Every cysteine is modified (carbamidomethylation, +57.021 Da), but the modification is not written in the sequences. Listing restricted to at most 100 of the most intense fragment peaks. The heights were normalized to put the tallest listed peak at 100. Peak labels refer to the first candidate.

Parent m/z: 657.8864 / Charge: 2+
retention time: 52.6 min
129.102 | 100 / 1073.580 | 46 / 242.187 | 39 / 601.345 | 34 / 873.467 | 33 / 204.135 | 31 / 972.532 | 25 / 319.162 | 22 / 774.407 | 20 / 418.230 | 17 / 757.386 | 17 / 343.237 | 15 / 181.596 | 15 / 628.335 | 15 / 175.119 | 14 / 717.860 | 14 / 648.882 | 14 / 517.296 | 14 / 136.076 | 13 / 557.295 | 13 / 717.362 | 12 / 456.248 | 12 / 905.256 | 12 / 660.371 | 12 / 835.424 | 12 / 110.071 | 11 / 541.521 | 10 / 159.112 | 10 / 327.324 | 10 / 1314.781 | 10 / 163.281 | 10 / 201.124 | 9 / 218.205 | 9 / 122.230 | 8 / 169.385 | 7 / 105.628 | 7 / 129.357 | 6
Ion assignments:
129.102 y1-H2O
201.124 int TV
204.135 y2
242.187 b2
319.162 y3
343.237 b3
418.230 y4
456.248 int VVQE
517.296 y5
601.345 y11 2+
628.335 y6-H2O
648.882 parent-H2O 2+
757.386 y7-NH3
774.407 y7
873.467 y8
972.532 y9
1073.580 y10
Candidate: IKTVVQEVVDGK (high, 99%)
Calculated monoisotopic mass: 1313.7555 Da
Error: +2.1 ppm
Bonds covered: 9 of 11
Source protein: Keratin, type I cytoskeletal 20 (KRT20, P35900)
Residues: 400-411
Order not fixed by the main ion series: Q6-E7, G11-K12

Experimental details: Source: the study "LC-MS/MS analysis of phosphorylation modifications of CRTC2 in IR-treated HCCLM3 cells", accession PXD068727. The sample analysed here came from Homo sapiens. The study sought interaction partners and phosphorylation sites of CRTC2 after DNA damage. Experimental condition: strain: HCCLM3; material: cells; treatment: ionizing irradiation; extract: CRTC2 pull-down, tryptic digest. The proteins had been digested by trypsin. Data were collected with HCD fragmentation on Orbitrap Eclipse.